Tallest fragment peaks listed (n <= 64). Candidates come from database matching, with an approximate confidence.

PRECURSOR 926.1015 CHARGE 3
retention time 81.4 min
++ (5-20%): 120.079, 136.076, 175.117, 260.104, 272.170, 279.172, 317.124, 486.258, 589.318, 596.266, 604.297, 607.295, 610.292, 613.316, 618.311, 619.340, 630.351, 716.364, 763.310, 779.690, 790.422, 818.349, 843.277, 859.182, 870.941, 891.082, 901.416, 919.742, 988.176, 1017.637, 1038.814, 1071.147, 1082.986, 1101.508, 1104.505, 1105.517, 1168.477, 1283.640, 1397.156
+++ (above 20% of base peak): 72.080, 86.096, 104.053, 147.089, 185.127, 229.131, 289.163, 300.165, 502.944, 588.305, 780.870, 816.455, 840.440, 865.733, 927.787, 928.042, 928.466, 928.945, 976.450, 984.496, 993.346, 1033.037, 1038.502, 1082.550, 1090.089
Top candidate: VEALEAQVNQMSQMLQEMQGELNR
Posterior probability: 90%
Molecular formula: C113H190N34O41S3; Theoretical neutral mass: 2775.2990 Da; Intensity explained: 26%
Identified fragments: 86.096 [imm. L/I], 72.080 [imm. V], 588.305 [y5], 104.053 [imm. M], 840.440 [b8], 976.450 [y8], 1082.550 [b10], 289.163 [y2], 317.124 [int(MQG)], 613.316 [b6], 175.117 [y1], 1105.517 [y9 isotope], 716.364 [y6], 1104.505 [y9]

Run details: Species of origin: Methylotuvimicrobium alcaliphilum 20Z. Batch cultures in 10 ml Pi medium (3% NaCl) under methane:air at 30°C; cells harvested at 24 and 48 h, stored at −80°C; whole-proteome digestion and LC-MS/MS per published protocol; label-free NSAF quantification. Conditions of this sample: material: cells; medium: Pi medium with methane. Proteins were subjected to digestion with trypsin. For these measurements the instrument was 6550 iFunnel Q-TOF LC/MS.